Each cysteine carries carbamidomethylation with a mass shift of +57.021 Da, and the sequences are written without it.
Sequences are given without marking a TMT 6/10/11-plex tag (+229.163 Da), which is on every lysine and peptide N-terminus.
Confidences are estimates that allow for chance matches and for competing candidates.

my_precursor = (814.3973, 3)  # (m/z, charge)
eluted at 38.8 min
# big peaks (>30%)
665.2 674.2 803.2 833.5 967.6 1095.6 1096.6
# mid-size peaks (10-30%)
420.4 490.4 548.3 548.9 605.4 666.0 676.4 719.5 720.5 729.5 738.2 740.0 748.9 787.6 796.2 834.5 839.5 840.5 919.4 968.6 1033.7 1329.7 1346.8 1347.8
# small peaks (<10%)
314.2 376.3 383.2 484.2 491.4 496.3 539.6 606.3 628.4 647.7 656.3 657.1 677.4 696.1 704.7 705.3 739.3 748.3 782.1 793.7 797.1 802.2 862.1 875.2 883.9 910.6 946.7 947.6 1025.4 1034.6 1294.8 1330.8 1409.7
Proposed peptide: M[+15.9949]NGQYQQPTDSLNNDNK
Assignment confidence: secure, 99%
Competing matches: none
Mods: oxidation on M1 | Precursor error: +0.3 ppm | Share of listed intensity explained: 62% | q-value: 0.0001 | Protein match: Ubiquitin carboxyl-terminal hydrolase 22 (USP22, Q9UPT9) | Precursor neutral mass: 2440.170 Da | Stretches of unproven order: M1-G3, P8-T9
Fragment ions: 376.3 [y1], 420.4 [b5(2+)], 490.4 [y2], 548.3 [b3], 605.4 [y3], 606.3 [y3 13C], 647.7 [b9(2+)], 674.2 [y10(2+)], 676.4 [b4], 677.4 [b4 13C], 696.1 [b10-H2O(2+)], 719.5 [y4], 738.2 [y11(2+)], 748.3 [b11(2+)], 796.2 [b12-H2O(2+)], 802.2 [y12(2+)], 833.5 [y5], 834.5 [y5 13C], 839.5 [b5], 840.5 [b5 13C], 862.1 [b13(2+)], 919.4 [b14(2+)], 946.7 [y6], 967.6 [b6 or b15-H2O(2+)], 1033.7 [y7], 1034.6 [y7 13C], 1095.6 [b7], 1096.6 [b7 13C], 1346.8 [y10]

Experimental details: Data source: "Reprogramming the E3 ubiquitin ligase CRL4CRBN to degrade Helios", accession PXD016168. The sample was taken from Homo sapiens. The study develops small-molecule molecular glues that reprogram the CRL4-CRBN E3 ligase to degrade the Treg transcription factor Helios. Global proteomics in Jurkat cells treated with DMSO (triplicate) or 1 µM of compound ALV1 or ALV2 for 4 hours assesses degradation selectivity, with all conditions multiplexed in one TMT 11-plex pool analysed as 24 fractions. Recorded for this sample: run type: fraction series; strain: Jurkat; material: cells; health: T-cell acute lymphoblastic leukemia cell line; time: 4 hours; tmt channels: vehicle (DMSO) x3, ALV1 1 µM, ALV2 1 µM; fraction: 19. Cleavage enzyme: trypsin. The fragmentation method was CID, and the measurements were made on Orbitrap Fusion Lumos. MS2 resolution: low (0.5 m/z tolerance).